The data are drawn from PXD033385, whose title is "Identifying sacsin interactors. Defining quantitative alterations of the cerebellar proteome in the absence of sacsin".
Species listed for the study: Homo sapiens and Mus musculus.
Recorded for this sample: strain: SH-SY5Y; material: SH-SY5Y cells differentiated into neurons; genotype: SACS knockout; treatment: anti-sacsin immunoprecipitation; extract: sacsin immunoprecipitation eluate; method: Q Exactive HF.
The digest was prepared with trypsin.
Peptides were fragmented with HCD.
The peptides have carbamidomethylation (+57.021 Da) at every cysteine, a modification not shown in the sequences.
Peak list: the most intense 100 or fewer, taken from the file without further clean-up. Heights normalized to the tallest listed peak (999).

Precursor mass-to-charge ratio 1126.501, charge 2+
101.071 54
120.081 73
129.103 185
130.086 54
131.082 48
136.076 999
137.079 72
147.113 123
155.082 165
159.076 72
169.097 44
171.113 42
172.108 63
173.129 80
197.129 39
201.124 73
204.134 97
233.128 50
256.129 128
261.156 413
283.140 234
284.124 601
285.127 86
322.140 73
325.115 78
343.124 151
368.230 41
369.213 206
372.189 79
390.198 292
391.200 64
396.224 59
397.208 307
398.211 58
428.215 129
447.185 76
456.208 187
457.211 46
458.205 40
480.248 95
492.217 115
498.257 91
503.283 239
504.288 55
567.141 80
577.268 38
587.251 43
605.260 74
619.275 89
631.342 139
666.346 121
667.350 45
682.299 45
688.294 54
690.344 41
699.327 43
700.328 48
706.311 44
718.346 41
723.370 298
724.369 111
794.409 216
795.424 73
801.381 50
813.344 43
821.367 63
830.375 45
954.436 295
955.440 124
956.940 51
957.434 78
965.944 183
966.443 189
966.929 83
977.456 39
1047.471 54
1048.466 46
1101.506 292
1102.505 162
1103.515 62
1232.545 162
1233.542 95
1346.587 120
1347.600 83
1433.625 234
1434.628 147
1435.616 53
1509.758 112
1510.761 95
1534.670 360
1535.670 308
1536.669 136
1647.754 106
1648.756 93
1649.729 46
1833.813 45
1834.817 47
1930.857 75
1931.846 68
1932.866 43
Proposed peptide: SAYPGQ[Deamidated]ITSNMFCAGYLEGGK
Match probability: 99%
Could also be: n/a
Chemical formula: C98H146N24O33S2; Explained intensity: 74%; Bonds covered: 18 of 20; Precursor neutral mass: 2250.987 Da; Stretches of unproven order: S1-A2, G5-Q6
Fragment ions: Imm-F (120.081), y1-H2O (129.103), y1-NH3 (130.086), a2 (131.082), Imm-Y (136.076), Imm-Y isotope (137.079), y1 (147.113), int. PG (155.082), b2 (159.076), y2 (204.134), y3 (261.156), int. PGQ[Deamidated] (284.124), int. PGQ[Deamidated] isotope (285.127), b3 (322.140), y4-H2O (372.189), y4 (390.198), y4 isotope (391.200), int. PGQ[Deamidated]I (397.208), int. PGQ[Deamidated]I isotope (398.211), int. YPGQ[Deamidated] (447.185), b5-H2O (458.205), int. PGQ[Deamidated]IT (498.257), y5 (503.283), y5 isotope (504.288), b6-H2O (587.251), b6 (605.260), y6 (666.346), y6 isotope (667.350), a7 (690.344), b7-H2O (700.328), b7 (718.346), y7 (723.370), y7 isotope (724.369), y8 (794.409), b8-H2O (801.381), y9 (954.436), y9 isotope (955.440), y18-H2O++ (956.940), y18-NH3++ (957.434), y18++ (965.944), y18++ isotope (966.443), y19++ (1047.471), y10 (1101.506), y10 isotope (1102.505), y10 2nd isotope (1103.515), y11 (1232.545), y11 isotope (1233.542), y12 (1346.587), y12 isotope (1347.600), y13 (1433.625), y13 isotope (1434.628), y14 (1534.670), y14 isotope (1535.670), y14 2nd isotope (1536.669), y15 (1647.754), y15 isotope (1648.756), y17 (1833.813), y17 isotope (1834.817), y18 (1930.857), y18 isotope (1931.846)